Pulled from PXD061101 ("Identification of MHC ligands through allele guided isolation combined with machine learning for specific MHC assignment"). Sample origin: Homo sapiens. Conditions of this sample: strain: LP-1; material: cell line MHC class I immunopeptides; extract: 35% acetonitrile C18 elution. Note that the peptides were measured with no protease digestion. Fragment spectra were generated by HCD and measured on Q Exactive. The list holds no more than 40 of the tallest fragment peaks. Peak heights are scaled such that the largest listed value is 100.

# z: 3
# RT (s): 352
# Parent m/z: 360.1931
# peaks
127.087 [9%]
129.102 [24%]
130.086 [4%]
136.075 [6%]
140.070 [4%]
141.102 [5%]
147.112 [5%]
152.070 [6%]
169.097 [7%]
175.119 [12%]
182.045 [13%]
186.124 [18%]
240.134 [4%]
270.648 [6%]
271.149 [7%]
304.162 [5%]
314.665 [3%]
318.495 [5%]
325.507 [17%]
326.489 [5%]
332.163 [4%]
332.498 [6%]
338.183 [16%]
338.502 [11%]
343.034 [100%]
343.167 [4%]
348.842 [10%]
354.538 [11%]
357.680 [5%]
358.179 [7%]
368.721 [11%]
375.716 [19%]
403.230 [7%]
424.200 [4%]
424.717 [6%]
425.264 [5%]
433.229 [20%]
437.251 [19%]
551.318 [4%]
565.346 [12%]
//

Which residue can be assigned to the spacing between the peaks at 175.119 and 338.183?
Delta = 163.064; match: tyrosine (Y) (residue mass 163.063).

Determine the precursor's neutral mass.
That works out to 1077.557 Da: (m/z − 1.00728) × 3.

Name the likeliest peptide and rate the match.
NVDGQKVYR (0.99)

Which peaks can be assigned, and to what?
  175.119 y1
  338.183 y2
  437.251 y3
  565.346 y4
  375.716 y6²⁺
  433.229 y7²⁺
  424.717 y7-NH3²⁺
  186.124 a2
  136.075 imm. Y

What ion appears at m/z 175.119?
For m/z 175.119, the assignment is y1: the last residue (R), charge 1+.

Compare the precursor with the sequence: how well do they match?
Theoretical m/z 360.1928; mass error +0.7 ppm.

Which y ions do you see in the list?
y1, y2, y3, y4, y6 and y7.